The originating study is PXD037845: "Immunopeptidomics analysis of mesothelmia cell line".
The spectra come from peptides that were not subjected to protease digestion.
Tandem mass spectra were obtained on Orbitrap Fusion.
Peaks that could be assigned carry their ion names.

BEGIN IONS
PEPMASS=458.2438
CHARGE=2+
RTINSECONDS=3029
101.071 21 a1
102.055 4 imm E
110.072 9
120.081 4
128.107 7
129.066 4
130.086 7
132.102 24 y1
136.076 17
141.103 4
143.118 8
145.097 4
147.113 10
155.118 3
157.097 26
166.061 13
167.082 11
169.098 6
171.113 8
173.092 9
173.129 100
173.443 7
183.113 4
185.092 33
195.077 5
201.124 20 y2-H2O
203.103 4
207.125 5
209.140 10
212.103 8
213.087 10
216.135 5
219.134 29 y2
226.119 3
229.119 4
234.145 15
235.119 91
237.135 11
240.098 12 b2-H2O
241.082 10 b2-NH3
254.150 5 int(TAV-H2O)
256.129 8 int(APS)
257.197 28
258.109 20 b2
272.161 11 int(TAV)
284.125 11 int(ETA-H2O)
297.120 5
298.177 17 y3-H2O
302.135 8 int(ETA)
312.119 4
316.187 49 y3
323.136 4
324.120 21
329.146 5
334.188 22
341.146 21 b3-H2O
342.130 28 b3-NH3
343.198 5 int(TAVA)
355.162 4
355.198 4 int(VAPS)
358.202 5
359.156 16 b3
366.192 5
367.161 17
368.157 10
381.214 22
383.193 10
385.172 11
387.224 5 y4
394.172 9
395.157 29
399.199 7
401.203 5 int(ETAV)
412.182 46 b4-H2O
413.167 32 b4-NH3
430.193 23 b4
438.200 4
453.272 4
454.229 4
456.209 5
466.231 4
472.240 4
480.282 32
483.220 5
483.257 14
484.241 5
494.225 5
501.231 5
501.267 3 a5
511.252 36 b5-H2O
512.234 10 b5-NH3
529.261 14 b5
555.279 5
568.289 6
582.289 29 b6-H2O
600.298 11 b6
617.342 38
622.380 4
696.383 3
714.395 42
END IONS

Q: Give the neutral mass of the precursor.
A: 914.473 Da, where the mass equals 2 times (m/z − 1.00728).

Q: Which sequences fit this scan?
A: QETAVAPSL
Match confidence: confident, 99%

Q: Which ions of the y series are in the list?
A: y1, y2, y3 and y4.